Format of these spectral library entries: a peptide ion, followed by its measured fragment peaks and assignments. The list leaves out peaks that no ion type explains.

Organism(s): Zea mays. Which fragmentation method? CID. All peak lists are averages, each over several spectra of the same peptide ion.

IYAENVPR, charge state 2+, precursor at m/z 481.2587
x:249.155 | i:7 | ion:a2
x:255.139 | i:4 | ion:y2-NH3
x:272.167 | i:5 | ion:y2
x:277.148 | i:2 | ion:b2
x:414.195 | i:3 | ion:internal AENV
x:478.186 | i:3 | ion:internal YAEN
x:485.276 | i:9 | ion:y4
x:614.313 | i:32 | ion:y5
x:667.346 | i:4 | ion:y6-H2O
x:685.351 | i:100 | ion:y6
x:848.411 | i:72 | ion:y7
Confidence: confident, 99%

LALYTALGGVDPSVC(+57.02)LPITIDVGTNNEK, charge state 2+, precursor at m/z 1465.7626
x:277.152 | i:7 | ion:internal LY
x:286.174 | i:16 | ion:internal TAL
x:298.209 | i:36 | ion:b3
x:329.141 | i:12 | ion:internal GGVD
x:360.187 | i:15 | ion:internal LYT-H2O
x:378.197 | i:13 | ion:internal LYT
x:390.195 | i:15 | ion:y3
x:461.271 | i:15 | ion:b4
x:504.236 | i:25 | ion:y4
x:534.322 | i:11 | ion:a5
x:540.299 | i:7 | ion:internal PITID
x:544.308 | i:15 | ion:b5-H2O
x:545.303 | i:7 | ion:b5-H2O iso1
x:562.317 | i:36 | ion:b5
x:605.282 | i:21 | ion:y5
x:605.359 | i:16 | ion:a6
x:615.342 | i:36 | ion:b6-H2O
x:633.352 | i:83 | ion:b6
x:662.302 | i:94 | ion:y6
x:728.423 | i:11 | ion:b7-H2O
x:746.437 | i:39 | ion:b7
x:761.370 | i:51 | ion:y7
x:803.457 | i:23 | ion:b8
x:842.469 | i:9 | ion:b9-H2O
x:860.475 | i:27 | ion:b9
x:876.396 | i:100 | ion:y8
x:959.546 | i:45 | ion:b10
x:989.478 | i:22 | ion:y9
x:1074.572 | i:58 | ion:b11
x:1090.528 | i:43 | ion:y10
x:1300.665 | i:64 | ion:y12
x:1456.749 | i:8 | ion:precursor-H2O^2
Confidence: confident, 99%